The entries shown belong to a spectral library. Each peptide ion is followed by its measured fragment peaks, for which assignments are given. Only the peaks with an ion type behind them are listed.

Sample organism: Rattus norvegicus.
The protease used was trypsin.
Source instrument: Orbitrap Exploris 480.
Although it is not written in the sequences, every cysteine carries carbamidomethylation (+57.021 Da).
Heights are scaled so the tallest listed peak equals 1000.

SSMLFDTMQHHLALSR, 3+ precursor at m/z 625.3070
-----
120.081;484 (imm F)
147.076;301 (a2)
175.071;257 (b2)
175.119;469 (y1)
262.151;116 (y2)
271.177;96 (y5-H2O++)
288.101;655 (b3-H2O)
306.112;294 (b3)
348.711;128 (y6++)
364.149;169 (internal-FDT)
375.235;123 (y3)
446.272;558 (y4)
559.356;694 (y5)
696.415;699 (y6)
833.475;796 (y7)
961.534;327 (y8)
1092.574;285 (y9)
1193.621;608 (y10)
1308.647;679 (y11)
1455.715;1000 (y12)
1568.802;480 (y13)
-----
Confidence: 99%

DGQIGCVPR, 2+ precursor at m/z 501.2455
-----
145.061;142 (a2)
175.119;982 (y1)
272.172;252 (y2)
301.114;345 (b3)
371.240;71 (y3)
453.211;64 (b5-H2O)
531.271;91 (y4)
588.292;1000 (y5)
701.377;481 (y6)
812.407;54 (y7-NH3)
-----
Confidence: 99%

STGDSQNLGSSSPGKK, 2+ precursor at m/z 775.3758
-----
129.102;348 (y1-H2O)
147.113;110 (y1)
161.092;155 (a2)
173.056;19 (internal-GD)
185.092;19 (internal-SP)
189.087;213 (b2)
216.098;85 (internal-SQ)
228.098;88 (b3-H2O)
243.110;29 (internal-QN)
246.108;25 (b3)
260.087;63 (internal-GDS)
274.104;41 (internal-TGD)
275.210;49 (y2)
283.176;242 (internal-PGK)
330.141;37 (internal-SQN)
332.232;52 (y3)
356.195;18 (internal-QNL)
361.135;125 (b4)
370.210;34 (internal-SPGK)
388.149;22 (internal-GDSQ)
429.282;610 (y4)
448.167;69 (b5)
516.313;145 (y5)
558.218;41 (b6-H2O)
576.228;37 (b6)
586.799;18 (y12-NH3++)
595.312;82 (y12++)
603.345;164 (y6)
652.828;30 (y13++)
672.825;41 (y14-NH3++)
681.336;117 (y14++)
690.268;64 (b7)
690.379;152 (y7)
731.864;42 (y15++)
747.399;1000 (y8)
766.372;86 (parent-H2O++)
766.868;150 (parent-NH3++)
803.354;61 (b8)
860.483;384 (y9)
974.526;461 (y10)
1102.588;101 (y11)
1189.619;180 (y12)
1361.669;143 (y14)
-----
Confidence: 99%